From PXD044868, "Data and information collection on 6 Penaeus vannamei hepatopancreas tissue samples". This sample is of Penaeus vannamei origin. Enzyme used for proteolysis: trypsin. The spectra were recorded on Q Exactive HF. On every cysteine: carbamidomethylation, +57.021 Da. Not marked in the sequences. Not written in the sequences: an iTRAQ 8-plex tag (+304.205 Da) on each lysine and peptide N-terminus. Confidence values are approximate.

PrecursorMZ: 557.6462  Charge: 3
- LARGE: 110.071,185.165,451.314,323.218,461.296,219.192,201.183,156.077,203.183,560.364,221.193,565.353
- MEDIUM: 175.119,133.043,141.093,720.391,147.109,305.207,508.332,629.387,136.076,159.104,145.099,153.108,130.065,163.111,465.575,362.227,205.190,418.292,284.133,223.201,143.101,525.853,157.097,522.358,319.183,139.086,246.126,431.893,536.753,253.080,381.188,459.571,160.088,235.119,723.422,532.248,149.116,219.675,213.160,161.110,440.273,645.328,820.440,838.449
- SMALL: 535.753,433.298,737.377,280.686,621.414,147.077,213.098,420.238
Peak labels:
451.314: y1
508.332: y2
565.353: y3
723.422: y5
838.449: y6
362.227: b1
461.296: b2
560.364: b3
720.391: b4
820.440: y6-H2O
433.298: a2
133.043: C(cam) immonium
305.207: tag ion
Best hit: GVVCIDGTGGK - firm, 99%
PTMs: only the fixed ones | Theoretical neutral mass: 1669.9283 Da | Precursor mass error: -6.9 ppm | Intensity explained: 25% | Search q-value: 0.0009 | Observed mass: 1669.917 Da | Termini: one end was not made by the enzyme